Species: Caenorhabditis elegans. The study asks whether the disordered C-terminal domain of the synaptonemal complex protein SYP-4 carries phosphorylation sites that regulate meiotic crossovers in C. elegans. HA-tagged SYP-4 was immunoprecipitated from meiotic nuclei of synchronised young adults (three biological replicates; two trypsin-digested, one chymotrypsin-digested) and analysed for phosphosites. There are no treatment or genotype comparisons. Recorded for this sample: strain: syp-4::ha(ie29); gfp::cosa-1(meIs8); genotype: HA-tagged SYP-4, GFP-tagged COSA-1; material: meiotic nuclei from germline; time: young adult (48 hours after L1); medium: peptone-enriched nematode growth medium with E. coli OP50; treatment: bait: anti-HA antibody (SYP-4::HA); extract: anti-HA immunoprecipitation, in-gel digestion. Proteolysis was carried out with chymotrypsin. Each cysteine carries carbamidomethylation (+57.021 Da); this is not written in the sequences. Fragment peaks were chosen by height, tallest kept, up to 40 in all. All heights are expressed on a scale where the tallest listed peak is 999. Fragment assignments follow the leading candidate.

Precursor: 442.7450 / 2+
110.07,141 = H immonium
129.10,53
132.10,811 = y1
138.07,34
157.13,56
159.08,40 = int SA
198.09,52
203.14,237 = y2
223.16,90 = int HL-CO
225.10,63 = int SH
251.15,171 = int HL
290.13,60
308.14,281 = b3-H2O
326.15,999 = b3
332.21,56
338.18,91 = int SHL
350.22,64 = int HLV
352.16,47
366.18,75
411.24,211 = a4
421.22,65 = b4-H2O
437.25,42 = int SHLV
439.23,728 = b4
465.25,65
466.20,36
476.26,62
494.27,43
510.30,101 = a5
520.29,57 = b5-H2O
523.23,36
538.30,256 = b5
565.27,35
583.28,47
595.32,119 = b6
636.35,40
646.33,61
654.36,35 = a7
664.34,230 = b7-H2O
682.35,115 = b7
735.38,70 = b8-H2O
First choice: TSHLVGSAL
Chance of being right: 99%
Molecular formula: C38H65N11O13; Error: -1.0 ppm; Matched intensity: 85%; Bonds covered: 6 of 8; Protein's organism: Caenorhabditis elegans; Precursor neutral mass: 883.475 Da; Peptide ends: one end was not made by the enzyme; Residues whose order the peaks leave open: T1-H3